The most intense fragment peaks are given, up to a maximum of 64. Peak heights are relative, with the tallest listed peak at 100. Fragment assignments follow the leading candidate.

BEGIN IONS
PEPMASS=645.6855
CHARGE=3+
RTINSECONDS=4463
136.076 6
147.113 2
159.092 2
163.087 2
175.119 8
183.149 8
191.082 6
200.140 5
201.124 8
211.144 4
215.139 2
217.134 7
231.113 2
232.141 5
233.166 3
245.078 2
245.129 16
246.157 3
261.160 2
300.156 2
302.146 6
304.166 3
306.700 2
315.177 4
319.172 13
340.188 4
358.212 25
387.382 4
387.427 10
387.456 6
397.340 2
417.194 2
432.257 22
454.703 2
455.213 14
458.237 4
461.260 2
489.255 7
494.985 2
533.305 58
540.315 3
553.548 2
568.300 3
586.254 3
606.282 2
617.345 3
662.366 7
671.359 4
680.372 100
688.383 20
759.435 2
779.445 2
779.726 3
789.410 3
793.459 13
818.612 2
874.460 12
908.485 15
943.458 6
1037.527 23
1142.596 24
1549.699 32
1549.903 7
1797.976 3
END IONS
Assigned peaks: {"175.12": "y1", "183.15": "internal PI-CO", "200.14": "b2", "201.12": "internal IS", "211.14": "internal PI", "215.14": "internal TI", "217.13": "internal PF-CO", "232.14": "y2", "233.17": "internal FL-CO", "245.08": "internal ED", "245.13": "internal PF", "261.16": "internal FL", "302.15": "y3-NH3", "319.17": "y3", "340.19": "internal PIE", "358.21": "internal PFL", "432.26": "y4", "455.21": "internal PIED", "489.26": "internal PFLM", "533.31": "y5", "540.32": "b5-NH3", "568.30": "internal PIEDI", "662.37": "y6-H2O", "671.36": "b6-NH3", "680.37": "y6", "688.38": "b6", "793.46": "y7", "908.49": "y8", "1037.53": "y9", "1142.60": "b10"}
Best match: AKPFLMPIEDIFTISGR
Confidence: confident, 99%
Elemental formula: C90H143N21O24S; Precursor error: +0.6 ppm; Bond coverage: 11 of 16; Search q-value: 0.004; Residues whose order the peaks leave open: A1-K2, P3-M6, P7-I8

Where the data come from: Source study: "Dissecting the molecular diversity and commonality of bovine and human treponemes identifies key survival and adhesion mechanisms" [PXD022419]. Experimental condition: organism: Treponema phagedenis; material: cell pellet. The protease here was trypsin. Acquisition was done on Q Exactive.